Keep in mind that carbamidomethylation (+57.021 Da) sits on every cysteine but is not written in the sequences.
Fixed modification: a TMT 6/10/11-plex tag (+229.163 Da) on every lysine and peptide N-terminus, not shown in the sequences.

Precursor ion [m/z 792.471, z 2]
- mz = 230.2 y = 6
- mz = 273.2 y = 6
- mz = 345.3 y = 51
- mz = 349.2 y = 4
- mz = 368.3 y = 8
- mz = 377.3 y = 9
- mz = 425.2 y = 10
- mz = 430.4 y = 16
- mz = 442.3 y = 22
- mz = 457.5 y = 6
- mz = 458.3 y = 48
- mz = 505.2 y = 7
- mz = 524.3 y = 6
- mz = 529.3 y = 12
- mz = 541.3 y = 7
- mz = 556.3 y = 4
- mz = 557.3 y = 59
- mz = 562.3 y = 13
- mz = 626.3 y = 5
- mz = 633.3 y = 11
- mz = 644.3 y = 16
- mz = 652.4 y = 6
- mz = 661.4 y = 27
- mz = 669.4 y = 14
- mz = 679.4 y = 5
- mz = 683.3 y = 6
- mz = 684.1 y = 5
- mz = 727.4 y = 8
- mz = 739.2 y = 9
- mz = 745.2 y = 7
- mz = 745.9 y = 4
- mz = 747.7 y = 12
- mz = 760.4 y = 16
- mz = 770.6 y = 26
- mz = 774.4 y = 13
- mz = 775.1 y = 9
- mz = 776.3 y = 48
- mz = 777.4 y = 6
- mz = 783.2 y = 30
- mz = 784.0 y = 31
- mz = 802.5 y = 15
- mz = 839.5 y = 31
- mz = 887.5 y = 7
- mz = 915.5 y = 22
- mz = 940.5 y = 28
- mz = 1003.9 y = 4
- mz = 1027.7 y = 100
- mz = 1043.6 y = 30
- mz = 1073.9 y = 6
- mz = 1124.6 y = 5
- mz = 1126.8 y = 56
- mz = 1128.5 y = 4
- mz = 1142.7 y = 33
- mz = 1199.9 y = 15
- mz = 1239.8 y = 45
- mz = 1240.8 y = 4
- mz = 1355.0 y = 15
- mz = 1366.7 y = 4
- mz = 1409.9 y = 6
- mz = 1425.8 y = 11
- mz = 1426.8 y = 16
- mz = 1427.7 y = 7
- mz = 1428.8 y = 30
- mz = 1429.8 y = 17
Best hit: DLVSTGIQVGPLR [almost certain]
Mods: only the fixed ones; Monoisotopic mass: 1582.9245 Da; Intensity explained: 65%; Bond coverage: 11 of 12; Organism: Paratrimastix pyriformis
Annotated peaks: 345.3 -> b1; 368.3 -> y3-17; 425.2 -> y4-17; 430.4 -> a2; 442.3 -> y4; 458.3 -> b2; 524.3 -> y5-17; 529.3 -> a3; 541.3 -> y5; 557.3 -> b3; 626.3 -> b4-18; 644.3 -> b4; 652.4 -> y6-17; 669.4 -> y6; 727.4 -> b5-18; 774.4 -> a6; 783.2 -> parent-18(2+); 802.5 -> b6; 839.5 -> y8; 887.5 -> a7; 915.5 -> b7; 940.5 -> y9; 1027.7 -> y10; 1043.6 -> b8; 1124.6 -> b9-18; 1126.8 -> y11; 1142.7 -> b9; 1199.9 -> b10; 1239.8 -> y12; 1240.8 -> y12+i; 1409.9 -> b12

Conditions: The sample originates from Paratrimastix pyriformis. Differential centrifugation fractions (9 pellets plus cytosol); SP3 trypsin digestion; TMT10plex labelling; pooled and high-pH reversed-phase fractionated into 8 fractions; nanoLC on 50 cm EASY-Spray column, Orbitrap Fusion SPS-MS3. Sample details: material: cells; tmt channels: differential centrifugation subcellular fractions (LOPIT). Protein cleavage by trypsin. Measured on Orbitrap Fusion (CID). Fragments were measured at unit resolution, so match them within 0.5 m/z.